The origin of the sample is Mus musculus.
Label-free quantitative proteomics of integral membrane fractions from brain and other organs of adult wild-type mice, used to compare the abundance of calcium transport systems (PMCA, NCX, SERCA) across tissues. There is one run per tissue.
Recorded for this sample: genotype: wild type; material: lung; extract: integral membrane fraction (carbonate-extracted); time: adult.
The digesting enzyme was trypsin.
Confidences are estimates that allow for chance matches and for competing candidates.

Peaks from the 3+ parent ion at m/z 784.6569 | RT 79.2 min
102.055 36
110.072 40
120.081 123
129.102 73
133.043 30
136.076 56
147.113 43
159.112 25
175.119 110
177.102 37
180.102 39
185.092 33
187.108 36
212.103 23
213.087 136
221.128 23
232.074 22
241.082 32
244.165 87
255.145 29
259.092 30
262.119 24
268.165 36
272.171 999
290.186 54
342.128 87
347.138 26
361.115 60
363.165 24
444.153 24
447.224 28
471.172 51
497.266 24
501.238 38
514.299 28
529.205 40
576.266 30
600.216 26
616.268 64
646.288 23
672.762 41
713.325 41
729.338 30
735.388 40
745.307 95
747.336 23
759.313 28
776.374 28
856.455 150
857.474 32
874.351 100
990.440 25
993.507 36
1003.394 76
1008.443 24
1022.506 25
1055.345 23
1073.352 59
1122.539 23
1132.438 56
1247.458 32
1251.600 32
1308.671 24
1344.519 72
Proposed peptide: VSVC[Carbamidomethyl]AETFNPDEEEEDNDPR
Estimated confidence: 0.99
Not ruled out: -
Calculated monoisotopic mass: 2350.9496 Da
Mass error: -0.3 ppm
Explained intensity: 69%
Cleavages seen: 13 of 19
Species: Mus musculus
Assignments:
y2: 272.171
int(PD): 213.087
imm F: 120.081
y1: 175.119
y7: 874.351
y6: 745.307
int(PDE): 342.128
y8: 1003.394
y11: 1344.519
y5: 616.268
int(C[Carbamidomethyl]AE): 361.115
y9: 1132.438
int(PDEE): 471.172
y11 2+: 672.762
y4: 501.238
imm E: 102.055
b3-H2O: 268.165
b2: 187.108
int(PD-CO): 185.092
int(EE-H2O): 241.082
y10: 1247.458
int(EE): 259.092
imm C(cam): 133.043
y2-NH3: 255.145
int(SVC[Carbamidomethyl]): 347.138
int(PDEEE): 600.216
b9-H2O: 990.440
a2: 159.112
b9: 1008.443
int(FN): 262.119
int(TFN): 363.165
b6: 646.288
int(NP): 212.103
b7: 747.336
int(C[Carbamidomethyl]A): 232.074